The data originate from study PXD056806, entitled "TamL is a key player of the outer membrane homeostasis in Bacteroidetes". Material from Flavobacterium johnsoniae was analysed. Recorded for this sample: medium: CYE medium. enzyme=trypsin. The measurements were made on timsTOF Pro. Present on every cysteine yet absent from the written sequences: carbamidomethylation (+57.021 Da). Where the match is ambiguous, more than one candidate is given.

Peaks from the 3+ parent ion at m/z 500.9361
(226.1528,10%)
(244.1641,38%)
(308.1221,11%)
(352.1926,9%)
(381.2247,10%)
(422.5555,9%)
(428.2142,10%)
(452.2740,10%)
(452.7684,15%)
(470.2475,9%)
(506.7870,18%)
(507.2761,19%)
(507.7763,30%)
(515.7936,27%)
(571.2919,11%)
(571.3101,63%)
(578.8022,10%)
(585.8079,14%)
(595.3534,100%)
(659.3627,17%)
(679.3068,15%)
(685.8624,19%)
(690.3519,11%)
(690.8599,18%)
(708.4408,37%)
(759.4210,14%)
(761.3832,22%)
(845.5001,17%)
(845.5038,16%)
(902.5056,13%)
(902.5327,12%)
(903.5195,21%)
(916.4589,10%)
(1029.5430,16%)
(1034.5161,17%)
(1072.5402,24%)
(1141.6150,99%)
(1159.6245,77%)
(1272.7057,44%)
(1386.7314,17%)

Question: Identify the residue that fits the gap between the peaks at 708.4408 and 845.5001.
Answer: Delta = 137.0593; match: histidine (H) (residue mass 137.0589).

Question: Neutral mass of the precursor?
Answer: Using (m/z − 1.00728) × 3, the mass is 1499.786 Da.

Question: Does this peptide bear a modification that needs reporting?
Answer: None.

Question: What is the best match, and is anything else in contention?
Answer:
- NNIEQGHITLHPK (confidence 0.99)

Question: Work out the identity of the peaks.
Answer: [(595.3534, "y(5)+"), (1141.6150, "y(10)-H2O+"), (1159.6245, "y(10)+"), (571.3101, "y(10)-H2O++"), (1272.7057, "y(11)+"), (244.1641, "y(2)+"), (708.4408, "y(6)+"), (515.7936, "y(9)++"), (507.2761, "y(9)-NH3++"), (506.7870, "y(9)-H2O++"), (845.5001, "y(7)+"), (381.2247, "y(3)+"), (428.2142, "internal IEQG")]

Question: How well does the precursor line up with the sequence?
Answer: Calculation gives m/z 500.9354, hence an error of +1.3 ppm.

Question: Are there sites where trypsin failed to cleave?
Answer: None.

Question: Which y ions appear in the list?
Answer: y2, y3, y5, y6, y7, y9, y10 and y11.

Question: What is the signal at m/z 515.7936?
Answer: Identity of m/z 515.7936: y(9)++ - the last 9 residues (QGHITLHPK), charge 2+.